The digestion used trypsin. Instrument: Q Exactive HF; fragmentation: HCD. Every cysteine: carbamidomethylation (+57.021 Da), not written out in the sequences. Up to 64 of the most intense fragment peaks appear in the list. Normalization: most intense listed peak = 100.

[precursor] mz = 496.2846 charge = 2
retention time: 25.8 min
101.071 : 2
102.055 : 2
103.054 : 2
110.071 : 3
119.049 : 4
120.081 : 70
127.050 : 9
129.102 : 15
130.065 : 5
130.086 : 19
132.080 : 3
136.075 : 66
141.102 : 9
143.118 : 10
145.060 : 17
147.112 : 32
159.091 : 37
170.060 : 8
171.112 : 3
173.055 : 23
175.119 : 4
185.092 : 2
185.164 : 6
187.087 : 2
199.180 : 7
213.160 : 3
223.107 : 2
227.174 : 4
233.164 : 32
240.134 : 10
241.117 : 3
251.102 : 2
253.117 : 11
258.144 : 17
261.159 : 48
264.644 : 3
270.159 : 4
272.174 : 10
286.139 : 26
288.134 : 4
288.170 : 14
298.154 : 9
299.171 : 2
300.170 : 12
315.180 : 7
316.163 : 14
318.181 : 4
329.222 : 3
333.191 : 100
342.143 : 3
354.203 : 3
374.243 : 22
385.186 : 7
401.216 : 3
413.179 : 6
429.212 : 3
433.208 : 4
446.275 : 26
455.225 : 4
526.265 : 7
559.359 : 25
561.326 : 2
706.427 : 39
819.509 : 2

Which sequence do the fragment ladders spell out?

The precursor has m/z 496.2846 and charge 2+, which gives a neutral mass of 990.555 Da.

y-ion series, C-terminus onward, starting at 19.018 (water plus a proton):
y1 147.112: +128.094 = K
y2 333.191: +186.079 = W
y3 446.275: +113.084 = L/I
y4 559.359: +113.084 = L/I
y5 706.427: +147.068 = F
y6 819.509: +113.082 = L/I
From the last y ion to the whole peptide (MH+): 172.05 = perhaps D + G (order unknown)

b ions in order from the N-terminus, measured from a proton (1.007):
b2 173.055: +172.048 = perhaps D + G (order unknown)
b3 286.139: +113.084 = L/I
b4 433.208: +147.069 = F

So far the sequence reads {172.048}LFLLWK, with masses in place of the unread parts. Read L as L or I.

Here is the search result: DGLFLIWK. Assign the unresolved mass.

172.048 = DG (calculated 172.048)
The peptide's calculated mass is 990.554 Da.

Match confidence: 99%
Peak identities:
  147.112 y1 +K
  333.191 y2 +W
  446.275 y3 +I
  559.359 y4 +L
  706.427 y5 +F
  819.509 y6 +L
  173.055 b2 +DG
  286.139 b3 +L
  433.208 b4 +F
  129.102 y1-H2O
  130.086 y1-NH3
  315.180 y2-H2O
  316.163 y2-NH3
  145.060 a2
  258.144 a3
  143.118 int. GL-CO
  171.112 int. GL
  199.180 int. LI-CO
  227.174 int. LI
  233.164 int. LF-CO
  261.159 int. LF
  272.174 int. IW-CO
  300.170 int. IW
  318.181 int. GLF
  374.243 int. LFL
  120.081 immonium F
  159.091 immonium W